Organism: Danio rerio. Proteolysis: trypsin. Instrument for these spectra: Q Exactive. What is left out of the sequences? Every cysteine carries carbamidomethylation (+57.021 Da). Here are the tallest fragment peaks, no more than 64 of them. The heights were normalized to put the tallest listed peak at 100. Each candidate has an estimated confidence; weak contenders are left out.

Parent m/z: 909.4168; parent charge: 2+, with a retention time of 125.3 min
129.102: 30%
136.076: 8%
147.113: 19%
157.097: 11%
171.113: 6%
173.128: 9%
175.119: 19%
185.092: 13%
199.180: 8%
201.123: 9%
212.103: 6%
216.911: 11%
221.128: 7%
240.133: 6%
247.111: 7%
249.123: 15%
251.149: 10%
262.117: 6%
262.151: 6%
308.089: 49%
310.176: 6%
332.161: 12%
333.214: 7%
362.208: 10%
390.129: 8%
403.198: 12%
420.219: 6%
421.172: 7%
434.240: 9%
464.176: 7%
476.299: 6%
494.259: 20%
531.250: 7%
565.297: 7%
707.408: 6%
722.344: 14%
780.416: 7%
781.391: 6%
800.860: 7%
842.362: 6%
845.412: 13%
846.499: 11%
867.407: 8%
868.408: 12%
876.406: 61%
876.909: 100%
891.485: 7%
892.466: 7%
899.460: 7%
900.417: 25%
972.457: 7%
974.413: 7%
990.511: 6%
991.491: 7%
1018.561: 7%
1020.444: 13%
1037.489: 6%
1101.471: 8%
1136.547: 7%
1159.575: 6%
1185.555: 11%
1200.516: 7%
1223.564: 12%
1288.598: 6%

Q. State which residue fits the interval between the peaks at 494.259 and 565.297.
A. The spacing of 71.038 matches alanine (A), whose residue mass is 71.037.

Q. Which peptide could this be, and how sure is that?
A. {"SPFAQSVQGM[Oxidation]GM[Oxidation]APSYK": "99%"}

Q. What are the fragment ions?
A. [(147.113, "y1"), (310.176, "y2"), (494.259, "y4"), (565.297, "y5"), (1101.471, "y10"), (185.092, "b2"), (332.161, "b3"), (403.198, "b4"), (531.250, "b5"), (845.412, "b8"), (129.102, "y1-H2O"), (1223.564, "y12-CH4SO"), (157.097, "a2"), (900.417, "p-H2O 2+"), (136.076, "immonium Y")]

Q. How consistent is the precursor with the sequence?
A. The mass error is +3.7 ppm, as the calculated m/z is 909.4135.

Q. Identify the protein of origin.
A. Prion protein 2 (prnprs3, Q5K4F8), residues 276 to 292.